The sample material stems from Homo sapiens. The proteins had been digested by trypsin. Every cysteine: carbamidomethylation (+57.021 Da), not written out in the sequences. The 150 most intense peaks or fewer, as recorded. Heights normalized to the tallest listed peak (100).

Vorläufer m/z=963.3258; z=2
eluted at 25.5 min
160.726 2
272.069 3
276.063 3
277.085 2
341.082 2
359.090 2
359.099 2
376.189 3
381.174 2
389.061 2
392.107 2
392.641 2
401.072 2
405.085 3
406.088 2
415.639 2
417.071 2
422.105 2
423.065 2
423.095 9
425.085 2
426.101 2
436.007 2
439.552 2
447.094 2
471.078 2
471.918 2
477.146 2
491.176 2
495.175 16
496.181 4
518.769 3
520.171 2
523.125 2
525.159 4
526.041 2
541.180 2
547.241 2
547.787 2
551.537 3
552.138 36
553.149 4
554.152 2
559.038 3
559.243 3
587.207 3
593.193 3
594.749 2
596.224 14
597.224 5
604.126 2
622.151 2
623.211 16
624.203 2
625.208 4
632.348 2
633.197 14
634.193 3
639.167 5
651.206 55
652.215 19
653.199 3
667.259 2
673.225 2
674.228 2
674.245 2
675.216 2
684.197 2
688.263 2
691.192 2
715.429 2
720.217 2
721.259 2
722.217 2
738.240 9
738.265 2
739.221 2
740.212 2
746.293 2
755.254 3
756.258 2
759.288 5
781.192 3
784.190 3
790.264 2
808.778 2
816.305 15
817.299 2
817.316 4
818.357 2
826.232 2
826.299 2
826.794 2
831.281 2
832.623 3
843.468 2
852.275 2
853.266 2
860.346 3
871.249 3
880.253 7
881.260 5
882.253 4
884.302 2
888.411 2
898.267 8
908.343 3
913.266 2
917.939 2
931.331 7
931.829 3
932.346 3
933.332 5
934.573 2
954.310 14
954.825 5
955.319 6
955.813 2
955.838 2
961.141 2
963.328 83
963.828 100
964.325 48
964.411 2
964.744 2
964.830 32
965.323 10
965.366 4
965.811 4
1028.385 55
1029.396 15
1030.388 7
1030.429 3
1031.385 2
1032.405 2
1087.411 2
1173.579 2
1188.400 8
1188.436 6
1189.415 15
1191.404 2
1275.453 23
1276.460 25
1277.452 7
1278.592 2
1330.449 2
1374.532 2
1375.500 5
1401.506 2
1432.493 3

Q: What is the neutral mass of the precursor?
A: The calculation (m/z − 1.00728) × 2 returns 1924.637 Da.

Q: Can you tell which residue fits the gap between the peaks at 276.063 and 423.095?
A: The match is methionine (M) with oxidation: gap 147.032, residue mass 147.035.

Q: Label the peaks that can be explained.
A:
963.828  parent^2 13C
963.328  parent^2
1028.385  y8
651.206  b5
964.325  parent^2 13C2
552.138  b4
964.830  parent^2 13C3
1276.460  y10 13C
1275.453  y10
652.215  b5 13C
623.211  a5
495.175  y3
816.305  y6
1029.396  y8 13C
954.310  parent-18^2
633.197  b5-18
596.224  y4
738.240  b6
423.095  b3
898.267  b7
1188.400  y9
931.331  y7
880.253  b7-18
955.319  parent-17^2 13C
954.825  parent-17^2
881.260  b7-18 13C
597.224  y4 13C
759.288  y5
496.181  y3 13C
587.207  b5-64
405.085  b3-18
276.063  b2
1330.449  b11
277.085  internal-M(ox)E
359.099  b3-64
720.217  b6-18
955.813  parent-17^2 13C2
674.245  b6-64
392.107  internal-DM(ox)E
491.176  internal-DM(ox)EV
1374.532  y11

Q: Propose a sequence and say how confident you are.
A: CDM(ox)EVSCPDGYTCCR (99%)